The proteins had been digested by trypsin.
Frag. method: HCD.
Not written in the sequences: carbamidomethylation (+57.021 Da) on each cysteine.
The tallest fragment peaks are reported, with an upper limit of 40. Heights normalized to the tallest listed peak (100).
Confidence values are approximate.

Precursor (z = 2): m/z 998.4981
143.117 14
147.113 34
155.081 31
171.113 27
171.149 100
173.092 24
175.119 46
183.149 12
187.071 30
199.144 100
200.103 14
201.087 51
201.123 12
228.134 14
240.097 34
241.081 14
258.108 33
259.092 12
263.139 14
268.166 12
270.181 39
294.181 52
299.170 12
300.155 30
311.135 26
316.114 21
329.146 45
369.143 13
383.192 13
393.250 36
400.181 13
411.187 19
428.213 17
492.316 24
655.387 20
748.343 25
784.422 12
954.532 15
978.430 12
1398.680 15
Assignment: VVAEQAGEEEGLEYVVFK
Confidence in the match: high, 99%
Other contenders: none in contention
Modifications: none | Molecular formula: C90H138N20O31 | Monoisotopic mass: 1994.9837 Da | Precursor error: -1.0 ppm | Cleavages seen: 10 of 17 | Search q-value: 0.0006 | Neutral mass: 1994.982 Da | Residues whose order the peaks leave open: E4-A6, G7-E10, G11-L12
Fragment annotation:
- VA-CO internal, 143.117
- y_1, 147.113
- VA internal, 171.113
- a_2, 171.149
- AE-CO internal, 173.092
- GE internal, 187.071
- b_2, 199.144
- QA internal, 200.103
- AE internal, 201.087
- EQ-H2O internal, 240.097
- EE-H2O internal, 241.081
- EQ internal, 258.108
- EE internal, 259.092
- YV internal, 263.139
- b_3, 270.181
- y_2, 294.181
- VAE internal, 300.155
- AEQ-H2O internal, 311.135
- GEE internal, 316.114
- AEQ internal, 329.146
- y_3, 393.250
- AEQA internal, 400.181
- VAEQ internal, 428.213
- y_4, 492.316
- y_5, 655.387
- y_6, 784.422
- y_8, 954.532
- y_12, 1398.680